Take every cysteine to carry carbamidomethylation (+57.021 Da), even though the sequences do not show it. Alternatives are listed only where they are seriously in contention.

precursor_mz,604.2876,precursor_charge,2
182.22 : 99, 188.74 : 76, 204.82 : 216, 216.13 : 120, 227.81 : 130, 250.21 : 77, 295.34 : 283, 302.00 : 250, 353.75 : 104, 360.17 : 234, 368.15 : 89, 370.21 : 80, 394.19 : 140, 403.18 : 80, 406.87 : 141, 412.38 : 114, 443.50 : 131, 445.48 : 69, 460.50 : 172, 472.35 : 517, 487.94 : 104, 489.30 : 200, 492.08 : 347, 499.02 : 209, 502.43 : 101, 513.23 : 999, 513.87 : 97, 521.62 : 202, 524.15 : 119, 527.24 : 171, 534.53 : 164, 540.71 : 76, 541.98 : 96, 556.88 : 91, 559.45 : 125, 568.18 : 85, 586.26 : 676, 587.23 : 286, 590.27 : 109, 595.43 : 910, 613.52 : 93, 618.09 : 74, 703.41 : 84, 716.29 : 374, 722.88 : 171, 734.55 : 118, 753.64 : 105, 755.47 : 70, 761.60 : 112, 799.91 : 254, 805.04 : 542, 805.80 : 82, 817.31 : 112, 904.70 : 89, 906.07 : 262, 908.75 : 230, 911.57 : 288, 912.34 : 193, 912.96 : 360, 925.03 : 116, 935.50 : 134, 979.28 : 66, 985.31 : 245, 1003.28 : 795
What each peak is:
  595.43 parent-18^2+
  1003.28 b10
  805.04 y7
  716.29 b7
  492.08 y4
  906.07 y8
  302.00 b3
  985.31 b10-18
  204.82 y1
  817.31 b8
  403.18 b4
Putative peptide: MAVTPSETSVW, probability 99%
PTMs: none | Molecular formula: C53H82N12O18S | Calculated mass: 1206.5591 Da | Explained intensity: 31% | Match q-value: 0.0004 | Protein match: 2,3-diketo-L-gulonate-binding periplasmic protein YiaO (yiaO_4, A0A136WDE6) | Protein positions: 45-55 | Cleavage: one end was not made by the enzyme | Residues the ladder does not order: M1-V3, P5-E7, S9-V10

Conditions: The study's record names Acetobacterium wieringae and Anaerotignum neopropionicum DSM 3847. Proteolysis was carried out with trypsin. Instrument: LTQ Orbitrap (fragmentation by CID). Fragments were measured at unit resolution, so match them within 0.5 m/z.